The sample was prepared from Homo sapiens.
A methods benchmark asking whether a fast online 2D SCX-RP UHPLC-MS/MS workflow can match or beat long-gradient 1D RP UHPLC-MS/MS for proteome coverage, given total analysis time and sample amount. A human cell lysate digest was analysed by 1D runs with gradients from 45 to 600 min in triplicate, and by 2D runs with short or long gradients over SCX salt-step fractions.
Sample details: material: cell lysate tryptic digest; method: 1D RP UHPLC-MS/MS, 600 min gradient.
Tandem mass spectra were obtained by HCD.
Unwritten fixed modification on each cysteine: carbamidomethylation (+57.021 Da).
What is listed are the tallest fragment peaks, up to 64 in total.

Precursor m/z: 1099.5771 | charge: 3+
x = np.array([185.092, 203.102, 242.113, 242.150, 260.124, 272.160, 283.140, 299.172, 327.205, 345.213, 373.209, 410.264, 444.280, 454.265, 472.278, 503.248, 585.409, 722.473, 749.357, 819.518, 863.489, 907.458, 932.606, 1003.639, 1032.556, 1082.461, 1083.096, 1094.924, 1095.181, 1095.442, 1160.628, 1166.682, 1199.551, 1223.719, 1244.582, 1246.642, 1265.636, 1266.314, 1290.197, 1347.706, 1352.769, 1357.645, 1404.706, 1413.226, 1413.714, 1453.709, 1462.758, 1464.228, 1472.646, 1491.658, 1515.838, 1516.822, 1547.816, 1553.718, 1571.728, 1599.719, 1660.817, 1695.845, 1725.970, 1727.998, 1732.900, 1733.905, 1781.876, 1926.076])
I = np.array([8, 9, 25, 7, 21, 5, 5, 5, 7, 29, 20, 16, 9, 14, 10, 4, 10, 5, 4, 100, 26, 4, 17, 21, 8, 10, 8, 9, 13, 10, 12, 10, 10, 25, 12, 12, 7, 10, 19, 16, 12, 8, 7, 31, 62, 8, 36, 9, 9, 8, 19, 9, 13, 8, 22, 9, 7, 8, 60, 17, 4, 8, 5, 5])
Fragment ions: 185.092 -> b2-H2O, 203.102 -> b2, 242.113 -> b3-H2O, 260.124 -> b3, 272.160 -> internal TGI, 345.213 -> a4, 373.209 -> b4, 410.264 -> y7++, 444.280 -> a5, 454.265 -> b5-H2O, 472.278 -> b5, 503.248 -> internal PIYE, 585.409 -> y5, 722.473 -> y6, 819.518 -> y7, 863.489 -> y15++, 932.606 -> y8, 1003.639 -> y9, 1160.628 -> y21++, 1223.719 -> y11, 1290.197 -> y24++, 1347.706 -> y25++, 1352.769 -> y12, 1404.706 -> y26-NH3++, 1413.226 -> y26++, 1462.758 -> y27++, 1472.646 -> b15, 1515.838 -> y13, 1547.816 -> y29++, 1553.718 -> b16-H2O, 1571.728 -> b16, 1725.970 -> y15, 1781.876 -> b18, 1926.076 -> y17
ID: TTGIVMDSGDGVTHTVPIYEGYALPHAILRL (high, 99%)
Calculated monoisotopic mass: 3295.6911 Da
Precursor mass error: +5.6 ppm
Bond coverage: 18 of 30
Residues whose order the peaks leave open: S8-D10, G11-H14, P17-I18, G21-Y22, A27-L31